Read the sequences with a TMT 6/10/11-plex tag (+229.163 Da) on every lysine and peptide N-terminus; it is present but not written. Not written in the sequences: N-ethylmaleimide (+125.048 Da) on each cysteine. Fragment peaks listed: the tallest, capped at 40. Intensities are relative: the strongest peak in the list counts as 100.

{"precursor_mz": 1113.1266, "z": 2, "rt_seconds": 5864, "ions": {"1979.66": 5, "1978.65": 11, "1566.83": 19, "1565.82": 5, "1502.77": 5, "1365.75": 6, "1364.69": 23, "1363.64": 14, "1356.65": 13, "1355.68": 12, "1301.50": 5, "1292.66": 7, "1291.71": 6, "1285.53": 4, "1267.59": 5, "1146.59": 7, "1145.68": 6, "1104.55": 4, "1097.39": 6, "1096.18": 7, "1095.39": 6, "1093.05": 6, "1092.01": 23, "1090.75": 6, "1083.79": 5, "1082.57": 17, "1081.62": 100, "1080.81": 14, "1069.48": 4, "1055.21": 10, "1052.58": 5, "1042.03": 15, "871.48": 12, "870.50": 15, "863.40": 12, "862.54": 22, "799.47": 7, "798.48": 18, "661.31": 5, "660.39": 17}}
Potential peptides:
- VMAEPIPLPADPM(ox)ELK (90%)
Formula: C95[13C]8H171N19[15N]2O28S2 | Error: +6.0 ppm | Share of listed intensity explained: 26% | Bonds covered: 4 of 15 | Precursor neutral mass: 2224.239 Da
Assigned peaks: 862.54 is y5 | 1145.68 is y8 +PAD | 1355.68 is y10 +PL | 1565.82 is y12 +PI | 660.39 is b4 | 870.50 is b6 +PI | 1080.81 is b8 +PL | 1363.64 is b11 +PAD | 1052.58 is a8 | 661.31 is b4 isotope | 863.40 is y5 isotope

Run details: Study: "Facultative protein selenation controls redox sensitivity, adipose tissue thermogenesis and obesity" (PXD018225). Material from Mus musculus was analysed. Digestion of the proteins employed trypsin. Data were collected with CID fragmentation on LTQ Orbitrap Velos. MS2 resolution: low (0.5 m/z tolerance).